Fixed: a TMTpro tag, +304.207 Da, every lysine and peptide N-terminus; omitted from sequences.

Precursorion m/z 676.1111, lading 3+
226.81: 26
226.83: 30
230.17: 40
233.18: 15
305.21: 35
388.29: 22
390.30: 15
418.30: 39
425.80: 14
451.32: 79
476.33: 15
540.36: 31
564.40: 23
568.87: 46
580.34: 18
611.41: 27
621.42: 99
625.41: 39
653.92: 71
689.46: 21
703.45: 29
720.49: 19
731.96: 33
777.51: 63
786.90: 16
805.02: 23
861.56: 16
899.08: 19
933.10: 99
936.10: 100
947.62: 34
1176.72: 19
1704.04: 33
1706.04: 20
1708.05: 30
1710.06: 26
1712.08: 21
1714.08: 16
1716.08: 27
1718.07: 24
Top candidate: IKTQGLGVGLK
Match confidence: moderate, 75%
Also possible: LKTQGLGVGLK (very weak, 25%)
Leucine and isoleucine cannot be told apart here.
Ion assignments (top candidate): intact tag (305.21), a1+ (390.30), b1+ (418.30), b2++ (425.80), y1+ (451.32), b3++ (476.33), b4++ (540.36), y2+ (564.40), b5++ (568.87), y3+ (621.42), b6++ (625.41), b7++ (653.92), b8++ (703.45), y4+ (720.49), b9++ (731.96), y5+ (777.51), y10++ (805.02), y7+ (947.62), y9+ (1176.72)

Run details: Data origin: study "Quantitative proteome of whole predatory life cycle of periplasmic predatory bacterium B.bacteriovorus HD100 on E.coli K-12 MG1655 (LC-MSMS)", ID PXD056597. The sample analysed here came from Bdellovibrio bacteriovorus HD100. Conditions of this sample: strain: HD100 and K-12 MG1655; material: cell pellet; genotype: wild type; medium: Ca/HEPES buffer. Proteins were subjected to digestion with trypsin. Instrument: Orbitrap Fusion Lumos.